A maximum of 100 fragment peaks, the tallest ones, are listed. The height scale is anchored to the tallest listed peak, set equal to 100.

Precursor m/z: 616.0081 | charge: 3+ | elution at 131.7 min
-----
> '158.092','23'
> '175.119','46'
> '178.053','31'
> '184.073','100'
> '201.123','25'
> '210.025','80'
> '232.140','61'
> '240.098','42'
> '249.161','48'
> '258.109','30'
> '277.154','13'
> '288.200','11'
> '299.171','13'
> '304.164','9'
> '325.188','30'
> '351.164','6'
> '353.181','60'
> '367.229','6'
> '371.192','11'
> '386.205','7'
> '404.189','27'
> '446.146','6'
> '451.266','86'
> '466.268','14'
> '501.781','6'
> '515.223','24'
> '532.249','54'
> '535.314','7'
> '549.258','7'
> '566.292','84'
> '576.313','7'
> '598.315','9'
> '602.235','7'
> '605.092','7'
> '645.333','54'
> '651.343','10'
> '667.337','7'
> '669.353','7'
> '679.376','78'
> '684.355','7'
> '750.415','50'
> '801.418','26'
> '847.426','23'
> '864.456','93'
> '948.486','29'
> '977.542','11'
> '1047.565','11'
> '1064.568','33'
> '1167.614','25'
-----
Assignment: EQLLQGLSLNALDYLR [0.99]
Chemical formula: C82H136N22O26
Precursor mass error: +1.5 ppm
Intensity explained: 56%
Bond coverage: 12 of 15
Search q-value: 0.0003
From protein: Serpin peptidase inhibitor, clade A (Alpha-1 antiproteinase, antitrypsin), member 10a (serpina10a, A0A1S3MC75)
Residues: 79-94
Protein's organism: Salmo salar
Neutral mass: 1845.002 Da
Marked peaks: {"y(1)": 175.119, "y(2)": 288.200, "y(3)": 451.266, "y(4)": 566.292, "y(5)": 679.376, "y(6)": 750.415, "y(7)": 864.456, "y(8)": 977.542, "y(9)": 1064.568, "b(2)": 258.109, "b(3)": 371.192, "b(6)": 669.353, "y(1)-NH3": 158.092, "y(4)-NH3": 549.258, "y(7)-NH3": 847.426, "b(2)-H2O": 240.098, "b(3)-H2O": 353.181, "b(4)-H2O": 466.268, "b(6)-H2O": 651.343, "internal LS": 201.123, "internal YL-CO": 249.161, "internal YL": 277.154, "internal LQG": 299.171, "internal QGLS": 386.205}

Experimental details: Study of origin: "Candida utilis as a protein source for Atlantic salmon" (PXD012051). The sample originates from Salmo salar. Recorded for this sample: material: blood plasma. The protein sample was treated with trypsin for digestion. What were the spectra measured on? Q Exactive.